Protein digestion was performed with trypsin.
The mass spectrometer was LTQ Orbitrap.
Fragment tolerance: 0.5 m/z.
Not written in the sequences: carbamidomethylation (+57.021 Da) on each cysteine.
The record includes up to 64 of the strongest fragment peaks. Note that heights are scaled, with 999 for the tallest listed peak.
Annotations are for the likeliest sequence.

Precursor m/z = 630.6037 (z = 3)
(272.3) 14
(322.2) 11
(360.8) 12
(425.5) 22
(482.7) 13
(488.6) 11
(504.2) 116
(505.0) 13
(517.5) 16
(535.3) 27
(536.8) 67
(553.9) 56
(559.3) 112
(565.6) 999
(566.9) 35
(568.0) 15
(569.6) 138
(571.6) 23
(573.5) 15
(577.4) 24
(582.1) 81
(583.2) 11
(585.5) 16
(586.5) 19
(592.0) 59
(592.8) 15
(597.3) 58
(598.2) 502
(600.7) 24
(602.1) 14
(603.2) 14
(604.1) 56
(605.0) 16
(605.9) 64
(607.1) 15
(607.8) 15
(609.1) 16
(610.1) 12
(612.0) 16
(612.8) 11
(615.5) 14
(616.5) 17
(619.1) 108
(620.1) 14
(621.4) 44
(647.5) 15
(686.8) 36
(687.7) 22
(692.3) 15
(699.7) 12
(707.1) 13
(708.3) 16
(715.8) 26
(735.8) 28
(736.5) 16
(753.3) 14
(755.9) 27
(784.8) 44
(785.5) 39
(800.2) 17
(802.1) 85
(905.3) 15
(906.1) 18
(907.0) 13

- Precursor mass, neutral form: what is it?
  1888.789 Da [(m/z − 1.00728) × 3].

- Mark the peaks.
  [(784.8, "y12²⁺"), (569.6, "y13³⁺ +H"), (802.1, "b13²⁺"), (735.8, "y12-H3PO4²⁺"), (598.2, "precursor-H3PO4³⁺")]

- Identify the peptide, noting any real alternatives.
  ALHGAQT[+79.9663]S[+79.9663]DEERFLR
Posterior probability: 99%

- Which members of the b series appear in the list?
  b13.